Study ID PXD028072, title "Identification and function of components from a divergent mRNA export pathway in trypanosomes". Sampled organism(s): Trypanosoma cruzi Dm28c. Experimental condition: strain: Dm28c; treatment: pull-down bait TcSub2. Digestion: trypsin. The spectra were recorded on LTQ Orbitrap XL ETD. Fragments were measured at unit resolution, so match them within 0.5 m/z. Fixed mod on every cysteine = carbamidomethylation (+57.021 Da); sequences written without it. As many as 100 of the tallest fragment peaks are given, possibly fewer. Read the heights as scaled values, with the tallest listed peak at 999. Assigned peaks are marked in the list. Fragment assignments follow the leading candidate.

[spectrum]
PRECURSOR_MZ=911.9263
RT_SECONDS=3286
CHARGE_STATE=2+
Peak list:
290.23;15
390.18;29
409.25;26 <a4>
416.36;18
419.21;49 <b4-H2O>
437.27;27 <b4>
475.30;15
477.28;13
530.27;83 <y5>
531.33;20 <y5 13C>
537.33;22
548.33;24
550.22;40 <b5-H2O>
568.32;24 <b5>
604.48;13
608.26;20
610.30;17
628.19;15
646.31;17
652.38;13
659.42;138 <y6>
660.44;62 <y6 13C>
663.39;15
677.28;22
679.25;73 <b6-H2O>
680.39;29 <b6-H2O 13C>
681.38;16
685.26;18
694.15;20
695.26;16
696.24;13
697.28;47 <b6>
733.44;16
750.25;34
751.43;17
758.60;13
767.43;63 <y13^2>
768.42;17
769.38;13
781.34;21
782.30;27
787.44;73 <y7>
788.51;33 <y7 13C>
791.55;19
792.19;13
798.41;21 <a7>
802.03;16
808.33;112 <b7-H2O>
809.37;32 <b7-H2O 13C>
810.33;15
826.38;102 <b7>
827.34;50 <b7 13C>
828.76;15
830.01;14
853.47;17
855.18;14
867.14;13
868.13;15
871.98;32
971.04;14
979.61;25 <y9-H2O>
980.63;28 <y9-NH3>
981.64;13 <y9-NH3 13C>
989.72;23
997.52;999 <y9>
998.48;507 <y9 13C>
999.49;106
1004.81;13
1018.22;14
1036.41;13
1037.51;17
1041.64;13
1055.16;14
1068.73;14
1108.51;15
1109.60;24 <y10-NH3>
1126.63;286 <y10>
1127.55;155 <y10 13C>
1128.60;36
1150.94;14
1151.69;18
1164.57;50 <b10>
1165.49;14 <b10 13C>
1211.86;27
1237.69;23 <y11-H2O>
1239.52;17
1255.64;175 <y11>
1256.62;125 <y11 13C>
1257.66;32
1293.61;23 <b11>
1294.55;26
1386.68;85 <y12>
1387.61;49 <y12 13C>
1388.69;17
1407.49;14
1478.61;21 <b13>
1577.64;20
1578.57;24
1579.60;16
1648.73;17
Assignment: SMAFMEEPLQENAVAR
Confidence in the match: 0.99
Also possible: none in contention
Chemical formula: C77H123N21O26S2
Error: -0.5 ppm
Taxon: Trypanosoma cruzi
Measured neutral mass: 1821.838 Da